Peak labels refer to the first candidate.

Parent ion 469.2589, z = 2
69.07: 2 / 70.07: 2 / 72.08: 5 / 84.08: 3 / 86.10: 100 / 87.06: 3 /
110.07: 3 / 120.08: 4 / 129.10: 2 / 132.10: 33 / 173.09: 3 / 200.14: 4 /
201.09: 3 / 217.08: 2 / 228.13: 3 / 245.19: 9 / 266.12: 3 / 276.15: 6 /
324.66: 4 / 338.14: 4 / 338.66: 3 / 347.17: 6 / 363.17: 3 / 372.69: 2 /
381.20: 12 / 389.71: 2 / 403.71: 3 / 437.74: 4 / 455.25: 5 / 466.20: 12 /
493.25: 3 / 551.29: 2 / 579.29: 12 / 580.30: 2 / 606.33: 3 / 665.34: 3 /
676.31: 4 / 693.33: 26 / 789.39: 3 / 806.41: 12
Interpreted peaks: Imm-L/I 86.10, Imm-N 87.06, Imm-H 110.07, y1 132.10, a2 173.09, int. IN-CO 200.14, b2 201.09, int. IN 228.13, y2 245.19, int. HQ 266.12, b3 338.14, b6-NH3(2+) 338.66, b6(2+) 347.17, b7(2+) 403.71, b4 466.20, int. HQIN 493.25, a5 551.29, b5 579.29, a6 665.34, b6-NH3 676.31, b6 693.33, b7-NH3 789.39, b7 806.41
Peptide: AEHQINLI
Est. probability: 98%
Formula: C41H68N12O13 | Monoisotopic mass: 936.5029 Da | Bond coverage: 6 of 7 | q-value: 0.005 | From protein: Small ribosomal subunit protein eS12 (RPS12, P25398) | Organism: Homo sapiens | Order not fixed by the main ion series: A1-E2

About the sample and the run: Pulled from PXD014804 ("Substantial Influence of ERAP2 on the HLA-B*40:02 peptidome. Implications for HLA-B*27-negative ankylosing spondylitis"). This one is from Homo sapiens. HLA class I peptides immunopurified from 1x10^9 cells with W6/32 antibody, eluted with 1% TFA, 5 kDa filtered; Reprosil C18-Aqua capillary column, 180 min 7-40% acetonitrile gradient, Q Exactive Plus data-dependent MS/MS. Recorded for this sample: strain: HMy2.C1R transfected with HLA-B*40:02; material: B lymphoblastoid cells; extract: HLA class I-bound peptides (W6/32 immunoaffinity, acid elution). The experiment did not involve protease digestion of the sample. Dissociation method: HCD.